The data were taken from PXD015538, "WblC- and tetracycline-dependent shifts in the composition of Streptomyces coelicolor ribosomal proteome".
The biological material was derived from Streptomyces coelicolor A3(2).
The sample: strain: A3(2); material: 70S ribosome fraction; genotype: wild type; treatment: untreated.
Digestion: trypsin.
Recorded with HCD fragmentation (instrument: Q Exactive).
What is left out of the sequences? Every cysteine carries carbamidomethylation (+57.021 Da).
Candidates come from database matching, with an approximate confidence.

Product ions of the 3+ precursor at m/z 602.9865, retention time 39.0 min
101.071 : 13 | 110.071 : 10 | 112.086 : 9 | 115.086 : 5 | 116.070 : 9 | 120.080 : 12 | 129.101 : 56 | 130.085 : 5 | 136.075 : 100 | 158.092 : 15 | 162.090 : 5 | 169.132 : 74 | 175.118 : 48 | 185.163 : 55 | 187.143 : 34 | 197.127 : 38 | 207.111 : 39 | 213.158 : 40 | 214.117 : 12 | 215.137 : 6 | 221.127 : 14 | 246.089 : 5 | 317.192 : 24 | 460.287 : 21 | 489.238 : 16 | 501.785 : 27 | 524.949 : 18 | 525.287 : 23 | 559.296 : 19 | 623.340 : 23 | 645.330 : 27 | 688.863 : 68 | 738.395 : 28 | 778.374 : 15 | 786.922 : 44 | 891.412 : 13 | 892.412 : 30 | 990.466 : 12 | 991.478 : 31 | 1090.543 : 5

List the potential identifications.
  YAPVMKDLASRDVVSR (0.99)

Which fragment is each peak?
112.086 = immonium R-NH3; 136.075 = immonium Y; 158.092 = y1-NH3; 169.132 = int. PV-CO; 175.118 = y1; 197.127 = int. PV; 207.111 = a2; 460.287 = y4; 501.785 = y9 2+; 524.949 = y14 3+; 525.287 = y14 3+ iso1; 559.296 = y10 2+; 623.340 = y11 2+; 688.863 = y12 2+; 738.395 = y13 2+; 786.922 = y14 2+